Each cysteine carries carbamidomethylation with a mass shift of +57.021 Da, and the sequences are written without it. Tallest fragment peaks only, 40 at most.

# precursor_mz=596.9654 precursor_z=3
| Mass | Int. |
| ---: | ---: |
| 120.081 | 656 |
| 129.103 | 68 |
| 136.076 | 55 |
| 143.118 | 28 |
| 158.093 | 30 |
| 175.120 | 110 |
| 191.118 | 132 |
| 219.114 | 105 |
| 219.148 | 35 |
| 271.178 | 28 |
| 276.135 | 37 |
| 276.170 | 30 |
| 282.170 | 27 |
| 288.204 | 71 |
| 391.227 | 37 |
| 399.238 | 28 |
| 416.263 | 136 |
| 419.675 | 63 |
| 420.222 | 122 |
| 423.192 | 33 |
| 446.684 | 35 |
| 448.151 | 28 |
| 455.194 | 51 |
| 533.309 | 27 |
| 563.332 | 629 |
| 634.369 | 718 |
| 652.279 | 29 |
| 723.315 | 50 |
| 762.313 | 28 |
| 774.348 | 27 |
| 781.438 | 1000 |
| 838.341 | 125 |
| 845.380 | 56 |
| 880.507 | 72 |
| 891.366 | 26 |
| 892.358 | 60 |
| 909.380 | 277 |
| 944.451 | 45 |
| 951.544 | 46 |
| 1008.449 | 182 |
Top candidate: FKDM(ox)NADAVFAFQLR - 0.98
Modifications: oxidation on M4
Precursor error: +4.4 ppm
Organism: Homo sapiens
Precursor neutral mass: 1787.874 Da
Order not fixed by the main ion series: F1-K2, D3-N5
Ion assignments:
- 120.081: imm. F
- 158.093: y1-NH3
- 175.120: y1
- 191.118: internal-FA-CO
- 219.114: internal-FA
- 271.178: y2-NH3
- 276.135: internal-FQ
- 276.170: b2
- 282.170: y4²⁺
- 288.204: y2
- 391.227: y6²⁺
- 399.238: y3-NH3
- 416.263: y3
- 419.675: b7²⁺
- 446.684: b8-NH3²⁺
- 448.151: internal-DM(ox)NA
- 455.194: b8²⁺
- 563.332: y4
- 634.369: y5
- 652.279: b5
- 723.315: b6
- 774.348: b7-CH4SO
- 781.438: y6
- 838.341: b7
- 845.380: b8-CH4SO
- 880.507: y7
- 891.366: b8-H2O
- 892.358: b8-NH3
- 909.380: b8
- 944.451: b9-CH4SO
- 951.544: y8
- 1008.449: b9

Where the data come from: organism=Homo sapiens. Proteolytic enzyme: trypsin. Fragmented by HCD.